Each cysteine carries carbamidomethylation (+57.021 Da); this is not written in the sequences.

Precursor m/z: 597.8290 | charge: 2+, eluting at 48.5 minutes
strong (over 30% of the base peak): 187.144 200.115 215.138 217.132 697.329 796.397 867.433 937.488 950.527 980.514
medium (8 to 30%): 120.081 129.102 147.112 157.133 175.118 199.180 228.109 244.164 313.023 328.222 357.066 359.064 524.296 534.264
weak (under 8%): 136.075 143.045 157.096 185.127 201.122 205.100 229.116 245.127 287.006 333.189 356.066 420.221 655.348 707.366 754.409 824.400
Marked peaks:
| m/z | ion |
|---|---|
| 147.112 | y1 |
| 333.189 | y2 |
| 420.221 | y3 |
| 534.264 | y4 |
| 697.329 | y5 |
| 796.397 | y6 |
| 867.433 | y7 |
| 980.514 | y8 |
| 215.138 | b2 |
| 328.222 | b3 |
| 129.102 | y1-H2O |
| 187.144 | a2 |
| 157.133 | int. LA-CO |
| 185.127 | int. LA |
| 136.075 | imm Y |
Top candidate: TLLAVYNSWK [99%]
Modifications: none | Intensity explained: 54% | From protein: ATP-dependent RNA helicase DHX8 (DHX8, Q14562) | Order taken from the database: T1-L2

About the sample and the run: The sample originates from Homo sapiens. Fragmentation | HCD.